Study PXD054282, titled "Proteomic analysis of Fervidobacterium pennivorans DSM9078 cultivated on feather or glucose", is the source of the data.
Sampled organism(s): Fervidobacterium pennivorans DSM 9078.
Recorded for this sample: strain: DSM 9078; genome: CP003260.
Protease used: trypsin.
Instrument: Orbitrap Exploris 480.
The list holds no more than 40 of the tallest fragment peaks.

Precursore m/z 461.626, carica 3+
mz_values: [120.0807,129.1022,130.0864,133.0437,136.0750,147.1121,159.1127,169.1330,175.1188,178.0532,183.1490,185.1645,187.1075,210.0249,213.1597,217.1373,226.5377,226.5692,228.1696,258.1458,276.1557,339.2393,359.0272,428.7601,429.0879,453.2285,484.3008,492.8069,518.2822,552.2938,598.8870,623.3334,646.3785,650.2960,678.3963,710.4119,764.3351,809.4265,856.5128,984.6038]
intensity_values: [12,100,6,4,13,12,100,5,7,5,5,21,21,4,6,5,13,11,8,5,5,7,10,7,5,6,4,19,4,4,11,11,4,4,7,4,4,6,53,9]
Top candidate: SVIVKPLKIEEK, probability 0.99
Modifications: none; Molecular formula: C64H115N15O18; Calculated monoisotopic mass: 1381.8545 Da; Intensity explained: 74%; Bonds covered: 7 of 11; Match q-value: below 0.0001; Protein match: Chemotaxis protein CheA (Ferpe_0477, H9UAS3); Organism: Fervidobacterium pennivorans; Precursor neutral mass: 1381.856 Da; Residues the ladder does not order: S1-V2, I3-V4, P6-L7, I9-E10
Annotation:
m/z 159.1127: a2
m/z 129.1022: y1-H2O
m/z 856.5128: y7
m/z 187.1075: b2
m/z 185.1645: internal VI-CO
m/z 492.8069: y8++
m/z 147.1121: y1
m/z 598.8870: y10++
m/z 984.6038: y8
m/z 228.1696: internal VK
m/z 339.2393: internal KPL
m/z 428.7601: y7++
m/z 130.0864: y1-NH3
m/z 213.1597: internal VI
m/z 276.1557: y2
m/z 258.1458: y2-H2O
m/z 518.2822: y4
m/z 646.3785: y5
m/z 710.4119: internal PLKIEE